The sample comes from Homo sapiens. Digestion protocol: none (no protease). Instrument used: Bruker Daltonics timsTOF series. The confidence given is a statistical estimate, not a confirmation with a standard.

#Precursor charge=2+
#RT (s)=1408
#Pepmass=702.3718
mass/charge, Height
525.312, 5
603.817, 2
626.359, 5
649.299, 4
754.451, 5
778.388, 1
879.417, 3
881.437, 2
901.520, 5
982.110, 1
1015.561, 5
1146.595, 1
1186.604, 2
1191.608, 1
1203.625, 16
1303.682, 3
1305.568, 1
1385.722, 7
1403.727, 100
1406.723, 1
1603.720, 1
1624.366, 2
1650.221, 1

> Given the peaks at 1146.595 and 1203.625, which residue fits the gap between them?
Subtraction gives 57.030, which matches the residue mass of glycine (G) (57.021).

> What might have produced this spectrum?
TVGMNFKTPRGPV, 99%

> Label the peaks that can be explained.
| m/z | ion |
|---|---|
| 525.312 | y5+ |
| 626.359 | y6+ |
| 754.451 | y7+ |
| 901.520 | y8+ |
| 1015.561 | y9+ |
| 1146.595 | y10+ |
| 1203.625 | y11+ |
| 778.388 | b7+ |
| 1186.604 | y11-NH3+ |
| 1403.727 | parent+ |

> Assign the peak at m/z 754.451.
m/z 754.451 corresponds to y7+, i.e. the last 7 residues (KTPRGPV), charge 1+.

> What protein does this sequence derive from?
Small ribosomal subunit protein eS17 (RPS17, P08708), residues 123 to 135.

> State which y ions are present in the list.
y5, y6, y7, y8, y9, y10 and y11.